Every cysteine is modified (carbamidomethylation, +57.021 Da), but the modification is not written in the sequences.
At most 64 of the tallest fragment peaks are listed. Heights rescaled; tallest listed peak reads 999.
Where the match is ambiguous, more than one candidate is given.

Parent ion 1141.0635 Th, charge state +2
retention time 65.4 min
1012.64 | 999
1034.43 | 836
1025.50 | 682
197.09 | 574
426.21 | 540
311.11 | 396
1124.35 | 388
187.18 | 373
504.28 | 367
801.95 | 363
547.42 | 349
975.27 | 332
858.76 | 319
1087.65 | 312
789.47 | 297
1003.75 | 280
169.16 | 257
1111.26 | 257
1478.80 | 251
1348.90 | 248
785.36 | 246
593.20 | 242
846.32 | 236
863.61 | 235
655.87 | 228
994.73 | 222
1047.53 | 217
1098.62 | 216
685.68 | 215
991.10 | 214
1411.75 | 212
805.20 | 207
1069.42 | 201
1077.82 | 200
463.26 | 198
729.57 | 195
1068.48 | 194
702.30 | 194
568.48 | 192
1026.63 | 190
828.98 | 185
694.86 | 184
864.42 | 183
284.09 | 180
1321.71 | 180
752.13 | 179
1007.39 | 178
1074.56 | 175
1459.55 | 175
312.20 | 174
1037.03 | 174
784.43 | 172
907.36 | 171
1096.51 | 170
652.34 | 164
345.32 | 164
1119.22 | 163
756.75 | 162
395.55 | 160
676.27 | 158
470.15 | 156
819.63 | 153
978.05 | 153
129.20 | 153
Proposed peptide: unidentified
Neutral mass: 2280.112 Da

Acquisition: In terms of species, the sample is from Methylorubrum extorquens PA1. Sample conditions: strain: PA1; material: bacterial cells. Enzyme used for proteolysis: trypsin. The measurements used Orbitrap Fusion as the mass spectrometer and HCD for fragmentation. Low-resolution MS/MS; allow 0.5 m/z on fragment masses.